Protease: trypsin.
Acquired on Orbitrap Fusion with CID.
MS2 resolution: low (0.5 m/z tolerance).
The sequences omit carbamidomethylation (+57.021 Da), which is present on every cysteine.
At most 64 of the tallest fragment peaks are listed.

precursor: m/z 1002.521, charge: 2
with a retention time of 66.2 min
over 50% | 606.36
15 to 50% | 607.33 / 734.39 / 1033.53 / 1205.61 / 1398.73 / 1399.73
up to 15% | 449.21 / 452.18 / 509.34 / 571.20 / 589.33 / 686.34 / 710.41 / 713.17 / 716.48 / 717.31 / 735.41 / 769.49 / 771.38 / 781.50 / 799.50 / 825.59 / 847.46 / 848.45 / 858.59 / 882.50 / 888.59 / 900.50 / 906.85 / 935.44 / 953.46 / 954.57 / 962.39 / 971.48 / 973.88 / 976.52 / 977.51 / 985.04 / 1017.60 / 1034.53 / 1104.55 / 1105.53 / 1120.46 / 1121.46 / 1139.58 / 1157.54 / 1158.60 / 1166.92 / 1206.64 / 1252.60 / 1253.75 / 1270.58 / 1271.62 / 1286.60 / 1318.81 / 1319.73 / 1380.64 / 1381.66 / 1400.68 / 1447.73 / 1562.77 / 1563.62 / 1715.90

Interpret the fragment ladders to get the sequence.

The precursor has m/z 1002.521 and charge 2+, which gives a neutral mass of 2003.027 Da.

y series from the C-terminal end, starting value H2O + H+ (19.018):
y? 452.18: +433.16 = a gap, not read here
y? 509.34: +57.16 = G
y? 606.36: +97.02 = P
y? 734.39: +128.03 = K/Q
y? 847.46: +113.07 = L/I
y? 976.52: +129.06 = E
y? 1033.53: +57.01 = G
y? 1104.55: +71.02 = A
y? 1205.61: +101.06 = T
y? 1318.81: +113.20 = L/I
y? 1447.73: +128.92 = E
y? 1562.77: +115.04 = D
Mass difference, last y ion to MH+: 441.26 = a gap, not read here

b series read N-terminus first; origin at a proton (1.007):
b? 686.34: +685.33 = a gap, not read here
b? 799.50: +113.16 = L/I
b? 900.50: +101.00 = T
b? 971.48: +70.98 = A
b? 1157.54: +186.06 = tentatively W, or A + D, or E + G, or S + V, order unknown
b? 1270.58: +113.04 = L/I
b? 1398.73: +128.15 = K/Q
b? 1715.90: +317.17 = tentatively M + W, order unknown
From: last b ion; to: whole peptide (MH+ - H2O); difference: 270.12 = tentatively N + R, order unknown

Across the two ladders, b 1715.90 to the complement of y 452.18: 163.04 = Y

Sequence with mass gaps: [gap 441.26]DELTAGEL(K/Q)PGY[gap 270.12]. Leu and Ile weigh the same, so both are written L.

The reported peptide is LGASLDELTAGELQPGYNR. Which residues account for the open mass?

- LGASL: calculated 441.259, observed 441.26
- NR: calculated 270.144, observed 270.12
The peptide's calculated mass is 2002.996 Da.

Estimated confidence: secure
Fragment annotation:
mz,ion
452.18,y3
509.34,y4
589.33,y5-NH3
606.36,y5
607.33,y5 isotope
686.34,b7
717.31,y6-NH3
734.39,y6
735.41,y6 isotope
771.38,a8
781.50,b8-H2O
799.50,b8
847.46,y7
848.45,y7 isotope
882.50,b9-H2O
900.50,b9
953.46,b10-H2O
954.57,b10-H2O isotope
971.48,b10
976.52,y8
977.51,y8 isotope
1033.53,y9
1034.53,y9 isotope
1104.55,y10
1105.53,y10 isotope
1139.58,b12-H2O
1157.54,b12
1158.60,b12 isotope
1205.61,y11
1206.64,y11 isotope
1252.60,b13-H2O
1253.75,b13-H2O isotope
1270.58,b13
1271.62,b13 isotope
1318.81,y12
1319.73,y12 isotope
1380.64,b14-H2O
1398.73,b14
1399.73,b14 isotope
1447.73,y13
1562.77,y14
1563.62,y14 isotope
1715.90,b17